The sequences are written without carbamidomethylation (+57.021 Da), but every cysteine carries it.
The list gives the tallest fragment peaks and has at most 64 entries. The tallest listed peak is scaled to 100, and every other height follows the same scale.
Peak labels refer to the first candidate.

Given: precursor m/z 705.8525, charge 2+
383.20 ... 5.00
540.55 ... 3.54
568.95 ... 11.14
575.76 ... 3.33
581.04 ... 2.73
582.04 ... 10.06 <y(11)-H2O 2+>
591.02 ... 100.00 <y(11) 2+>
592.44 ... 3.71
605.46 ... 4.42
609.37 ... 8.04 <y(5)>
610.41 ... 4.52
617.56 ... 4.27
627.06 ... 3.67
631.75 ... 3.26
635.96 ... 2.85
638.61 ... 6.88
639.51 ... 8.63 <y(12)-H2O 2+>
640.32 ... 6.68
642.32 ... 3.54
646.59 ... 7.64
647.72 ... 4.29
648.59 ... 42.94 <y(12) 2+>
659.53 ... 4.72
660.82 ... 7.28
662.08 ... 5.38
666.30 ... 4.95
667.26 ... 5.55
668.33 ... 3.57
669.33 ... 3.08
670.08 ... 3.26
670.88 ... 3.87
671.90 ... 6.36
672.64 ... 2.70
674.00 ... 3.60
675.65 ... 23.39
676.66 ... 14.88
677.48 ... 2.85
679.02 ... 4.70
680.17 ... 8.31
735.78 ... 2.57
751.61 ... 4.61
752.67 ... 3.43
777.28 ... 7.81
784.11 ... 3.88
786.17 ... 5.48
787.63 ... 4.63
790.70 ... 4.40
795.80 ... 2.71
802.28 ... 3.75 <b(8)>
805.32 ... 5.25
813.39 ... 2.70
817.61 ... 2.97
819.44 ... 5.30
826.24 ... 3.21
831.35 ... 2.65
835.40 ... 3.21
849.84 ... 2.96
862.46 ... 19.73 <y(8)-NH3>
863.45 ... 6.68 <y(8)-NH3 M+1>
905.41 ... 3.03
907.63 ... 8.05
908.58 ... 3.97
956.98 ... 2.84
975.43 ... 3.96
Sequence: DDTSIGGRGLYTR (0.90)
Mods: none
Matched intensity: 42%
Backbone bonds with an ion: 3 of 12
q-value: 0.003
Precursor neutral mass: 1409.690 Da
Residues the ladder does not order: T3-R8, G9-R13

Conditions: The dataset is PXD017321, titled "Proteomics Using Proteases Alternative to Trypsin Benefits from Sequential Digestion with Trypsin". Biological source: Schizosaccharomyces pombe OY26. Conditions of this sample: strain: oy26; material: whole cell lysate; extract: in-gel digest with AspN. Proteolysis was carried out with Asp-N. The measurements used LTQ Orbitrap Elite as the mass spectrometer and CID for fragmentation. Fragments were measured at unit resolution, so match them within 0.5 m/z.